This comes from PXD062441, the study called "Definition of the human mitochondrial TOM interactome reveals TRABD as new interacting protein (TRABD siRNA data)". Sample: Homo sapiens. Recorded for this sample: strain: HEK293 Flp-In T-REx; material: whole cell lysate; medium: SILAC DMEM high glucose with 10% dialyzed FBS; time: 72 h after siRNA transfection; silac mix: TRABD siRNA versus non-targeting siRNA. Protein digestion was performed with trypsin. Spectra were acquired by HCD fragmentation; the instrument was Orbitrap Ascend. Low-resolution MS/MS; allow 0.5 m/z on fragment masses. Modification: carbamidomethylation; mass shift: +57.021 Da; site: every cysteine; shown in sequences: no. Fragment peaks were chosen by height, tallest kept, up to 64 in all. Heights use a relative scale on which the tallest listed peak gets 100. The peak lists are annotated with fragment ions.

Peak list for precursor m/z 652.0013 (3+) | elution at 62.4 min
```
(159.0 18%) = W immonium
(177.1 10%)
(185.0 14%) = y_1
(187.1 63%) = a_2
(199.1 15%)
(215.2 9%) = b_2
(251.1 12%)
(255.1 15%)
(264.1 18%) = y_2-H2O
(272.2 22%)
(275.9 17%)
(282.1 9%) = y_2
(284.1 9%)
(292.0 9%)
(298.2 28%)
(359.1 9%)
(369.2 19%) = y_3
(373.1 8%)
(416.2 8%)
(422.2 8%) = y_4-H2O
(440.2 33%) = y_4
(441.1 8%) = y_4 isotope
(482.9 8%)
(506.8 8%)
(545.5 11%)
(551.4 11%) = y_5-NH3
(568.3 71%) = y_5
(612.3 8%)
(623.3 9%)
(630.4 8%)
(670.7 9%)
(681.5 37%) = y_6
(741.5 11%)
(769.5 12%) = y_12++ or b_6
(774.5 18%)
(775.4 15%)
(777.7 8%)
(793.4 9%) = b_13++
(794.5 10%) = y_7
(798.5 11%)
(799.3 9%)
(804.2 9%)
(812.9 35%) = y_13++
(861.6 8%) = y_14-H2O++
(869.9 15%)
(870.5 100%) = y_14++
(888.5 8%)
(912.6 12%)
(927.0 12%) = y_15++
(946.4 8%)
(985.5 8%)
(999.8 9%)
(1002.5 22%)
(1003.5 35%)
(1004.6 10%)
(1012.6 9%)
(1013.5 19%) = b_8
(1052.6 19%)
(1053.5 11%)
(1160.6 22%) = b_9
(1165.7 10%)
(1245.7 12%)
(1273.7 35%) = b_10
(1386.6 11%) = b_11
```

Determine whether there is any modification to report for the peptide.
Yes, the peptide has a heavy SILAC label on R6 and a heavy SILAC label on R16.

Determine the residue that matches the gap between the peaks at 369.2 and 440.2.
Peak-to-peak difference 71.0; matches alanine (A), residue mass 71.0.

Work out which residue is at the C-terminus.
Arginine (R).

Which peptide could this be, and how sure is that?
TLDSWR(+10)DEFLIQASPR(+10) 99%

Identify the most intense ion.
m/z 870.5, ion y_14++, the last 14 residues (DSWRDEFLIQASPR), charge 2+.

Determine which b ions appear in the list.
b2, b8, b9, b10, b11 and b13.